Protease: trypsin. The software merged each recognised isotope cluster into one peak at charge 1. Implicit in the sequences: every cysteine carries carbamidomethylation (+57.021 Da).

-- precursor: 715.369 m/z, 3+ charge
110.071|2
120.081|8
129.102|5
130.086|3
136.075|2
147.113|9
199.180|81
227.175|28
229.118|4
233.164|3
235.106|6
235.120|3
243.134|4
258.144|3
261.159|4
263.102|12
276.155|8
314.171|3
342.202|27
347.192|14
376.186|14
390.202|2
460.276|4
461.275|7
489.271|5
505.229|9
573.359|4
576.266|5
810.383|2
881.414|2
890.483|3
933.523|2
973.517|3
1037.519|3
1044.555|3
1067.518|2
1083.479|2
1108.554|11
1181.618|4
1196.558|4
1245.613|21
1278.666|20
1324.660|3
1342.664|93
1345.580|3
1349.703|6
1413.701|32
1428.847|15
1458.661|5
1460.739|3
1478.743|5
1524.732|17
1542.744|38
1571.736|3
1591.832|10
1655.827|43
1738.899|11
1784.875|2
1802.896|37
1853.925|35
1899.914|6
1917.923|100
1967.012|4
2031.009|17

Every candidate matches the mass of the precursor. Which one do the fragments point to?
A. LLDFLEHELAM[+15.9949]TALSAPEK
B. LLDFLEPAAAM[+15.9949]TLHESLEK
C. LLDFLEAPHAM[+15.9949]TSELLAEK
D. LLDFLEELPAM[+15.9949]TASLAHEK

C fits best.

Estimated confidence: 0.99
Assignments:
147.113 → y1
276.155 → y2
347.192 → y3
460.276 → y4
573.359 → y5
890.483 → y8
1037.519 → y9
1108.554 → y10
1245.613 → y11
1342.664 → y12
1413.701 → y13
1542.744 → y14
1655.827 → y15
1802.896 → y16
1917.923 → y17
2031.009 → y18
227.175 → b2
342.202 → b3
489.271 → b4
1571.736 → b14
129.102 → y1-H2O
130.086 → y1-NH3
258.144 → y2-H2O
973.517 → y9-CH4SO
1044.555 → y10-CH4SO
1181.618 → y11-CH4SO
1278.666 → y12-CH4SO
1324.660 → y12-H2O
1349.703 → y13-CH4SO
1478.743 → y14-CH4SO
1524.732 → y14-H2O
1591.832 → y15-CH4SO
1738.899 → y16-CH4SO
1784.875 → y16-H2O
1853.925 → y17-CH4SO
1899.914 → y17-H2O
1967.012 → y18-CH4SO
199.180 → a2
461.275 → a4
229.118 → int. LD
233.164 → int. FL-CO
235.106 → int. DF-CO
235.120 → int. PH
243.134 → int. LE
261.159 → int. FL
263.102 → int. DF
314.171 → int. LEA
376.186 → int. LDF
390.202 → int. FLE
505.229 → int. DFLE
110.071 → imm. H
120.081 → imm. F